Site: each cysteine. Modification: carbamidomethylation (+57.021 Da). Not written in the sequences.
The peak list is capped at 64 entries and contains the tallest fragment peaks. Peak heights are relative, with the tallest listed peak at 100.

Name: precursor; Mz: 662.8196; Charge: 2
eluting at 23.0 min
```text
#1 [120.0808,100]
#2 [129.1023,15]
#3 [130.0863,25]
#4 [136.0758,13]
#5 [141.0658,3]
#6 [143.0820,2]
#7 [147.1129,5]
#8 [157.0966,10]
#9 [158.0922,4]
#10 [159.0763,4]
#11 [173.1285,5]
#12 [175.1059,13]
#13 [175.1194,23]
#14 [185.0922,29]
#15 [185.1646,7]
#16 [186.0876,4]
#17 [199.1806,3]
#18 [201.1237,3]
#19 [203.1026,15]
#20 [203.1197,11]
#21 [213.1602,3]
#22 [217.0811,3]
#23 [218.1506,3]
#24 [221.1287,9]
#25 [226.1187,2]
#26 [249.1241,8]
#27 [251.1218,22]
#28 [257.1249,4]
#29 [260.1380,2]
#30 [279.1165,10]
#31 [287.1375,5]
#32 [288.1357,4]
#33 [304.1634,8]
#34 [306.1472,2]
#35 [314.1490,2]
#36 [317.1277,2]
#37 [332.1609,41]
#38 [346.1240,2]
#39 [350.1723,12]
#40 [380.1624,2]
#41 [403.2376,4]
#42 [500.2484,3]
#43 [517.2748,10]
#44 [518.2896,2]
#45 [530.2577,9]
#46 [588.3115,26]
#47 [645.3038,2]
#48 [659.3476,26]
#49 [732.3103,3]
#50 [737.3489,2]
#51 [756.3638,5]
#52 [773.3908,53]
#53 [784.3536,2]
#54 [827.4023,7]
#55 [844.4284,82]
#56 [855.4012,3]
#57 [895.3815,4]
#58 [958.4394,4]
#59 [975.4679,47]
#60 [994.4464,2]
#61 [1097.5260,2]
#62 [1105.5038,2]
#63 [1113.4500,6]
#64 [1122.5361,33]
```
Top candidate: TTFMANAANVER
ID confidence: firm
Could also be: none
Elemental formula: C55H89N17O19S
Error: +0.4 ppm
Bond coverage: 9 of 11
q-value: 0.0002
Precursor neutral mass: 1323.625 Da
Order taken from the database: N9-V10
Annotated peaks: 175.1194 (y_1) | 304.1634 (y_2) | 517.2748 (y_4) | 588.3115 (y_5) | 659.3476 (y_6) | 773.3908 (y_7) | 844.4284 (y_8) | 975.4679 (y_9) | 1122.5361 (y_10) | 203.1026 (b_2) | 350.1723 (b_3) | 158.0922 (y_1-NH3) | 287.1375 (y_2-NH3) | 500.2484 (y_4-NH3) | 756.3638 (y_7-NH3) | 827.4023 (y_8-NH3) | 958.4394 (y_9-NH3) | 1105.5038 (y_10-NH3) | 185.0922 (b_2-H2O) | 332.1609 (b_3-H2O) | 175.1059 (a_2) | 143.0820 (internal AA) | 186.0876 (internal AN) | 221.1287 (internal TF-CO) | 249.1241 (internal TF) | 251.1218 (internal FM-CO) | 257.1249 (internal ANA) | 279.1165 (internal FM) | 317.1277 (internal MAN) | 380.1624 (internal TFM) | 120.0808 (F immonium)

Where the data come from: For digestion, trypsin was used. MS/MS on Q Exactive HF, fragmentation by HCD.